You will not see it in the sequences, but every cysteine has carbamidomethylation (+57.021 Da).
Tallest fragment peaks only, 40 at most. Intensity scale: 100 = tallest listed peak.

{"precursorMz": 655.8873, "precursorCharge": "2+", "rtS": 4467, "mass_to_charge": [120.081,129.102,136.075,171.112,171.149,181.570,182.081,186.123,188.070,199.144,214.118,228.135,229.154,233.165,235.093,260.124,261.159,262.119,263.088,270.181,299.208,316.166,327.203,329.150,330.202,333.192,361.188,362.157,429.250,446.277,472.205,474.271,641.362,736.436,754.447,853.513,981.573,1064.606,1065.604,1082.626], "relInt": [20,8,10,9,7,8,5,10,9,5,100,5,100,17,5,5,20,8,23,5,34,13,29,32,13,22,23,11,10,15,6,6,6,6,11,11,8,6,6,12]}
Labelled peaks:
171.112,b2
229.154,y2
270.181,b3
330.202,y3
641.362,b6
736.436,b7-H2O
754.447,b7
853.513,b8
981.573,b9
1064.606,b10-H2O
1065.604,b10-H2O 13C
1082.626,b10
Peptide: LGVQDKLVQTPL, firm
Modifications: none
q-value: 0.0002
Protein: Cytoplasmic dynein 1 heavy chain 1 (DYNC1H1, Q14204)
Organism: Homo sapiens
Neutral mass: 1309.760 Da
Residues whose order the peaks leave open: L1-G2, Q4-K6, P11-L12

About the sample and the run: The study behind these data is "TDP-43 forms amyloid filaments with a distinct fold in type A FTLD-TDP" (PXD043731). The sample analysed here came from Homo sapiens. Cleavage enzyme: chymotrypsin. Fragmentation was carried out by HCD, with Orbitrap Eclipse as the instrument.